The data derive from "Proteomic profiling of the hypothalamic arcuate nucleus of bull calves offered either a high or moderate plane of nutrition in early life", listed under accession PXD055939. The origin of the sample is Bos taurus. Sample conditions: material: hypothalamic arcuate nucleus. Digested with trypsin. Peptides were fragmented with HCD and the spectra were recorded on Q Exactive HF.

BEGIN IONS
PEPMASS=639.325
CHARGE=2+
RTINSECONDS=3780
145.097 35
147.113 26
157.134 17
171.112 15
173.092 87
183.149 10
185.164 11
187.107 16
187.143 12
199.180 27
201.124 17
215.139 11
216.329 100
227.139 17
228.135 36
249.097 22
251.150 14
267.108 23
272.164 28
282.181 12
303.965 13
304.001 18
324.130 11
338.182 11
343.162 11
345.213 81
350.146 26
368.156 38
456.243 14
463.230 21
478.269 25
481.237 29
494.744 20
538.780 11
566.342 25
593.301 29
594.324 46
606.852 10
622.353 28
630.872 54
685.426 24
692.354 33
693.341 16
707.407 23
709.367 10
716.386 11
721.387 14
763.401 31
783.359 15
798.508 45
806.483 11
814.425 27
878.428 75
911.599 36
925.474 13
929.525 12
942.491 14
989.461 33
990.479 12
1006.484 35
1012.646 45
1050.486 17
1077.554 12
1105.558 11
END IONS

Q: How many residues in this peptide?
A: Residues: 12.

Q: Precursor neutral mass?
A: First m/z − 1.00728, then × 2: 1276.635 Da.

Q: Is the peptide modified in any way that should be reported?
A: Yes, the peptide bears oxidation on M11.

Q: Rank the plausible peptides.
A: TAVQDAVDALM[+15.9949]K
How sure: very high, 99%

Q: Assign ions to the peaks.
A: 173.092: b2 | 878.428: y8 | 1006.484: y9 | 145.097: a2 | 989.461: y9-17 | 763.401: y7 | 593.301: y5 | 272.164: b3 | 814.425: y8-64 | 147.113: y1 | 478.269: y4 | 494.744: y9-18(2+) | 783.359: b8-17 | 942.491: y9-64 | 1105.558: y10 | 343.162: internal-VQD

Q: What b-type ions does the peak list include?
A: b2 and b3.

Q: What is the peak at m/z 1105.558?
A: The peak at m/z 1105.558 belongs to y10, i.e. the last 10 residues (VQDAVDALMK), charge 1+.

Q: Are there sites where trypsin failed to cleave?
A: Count: 0.

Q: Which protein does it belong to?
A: Ran GTPase-activating protein 1 (RANGAP1, A0A3Q1NF03), residues 518 to 529.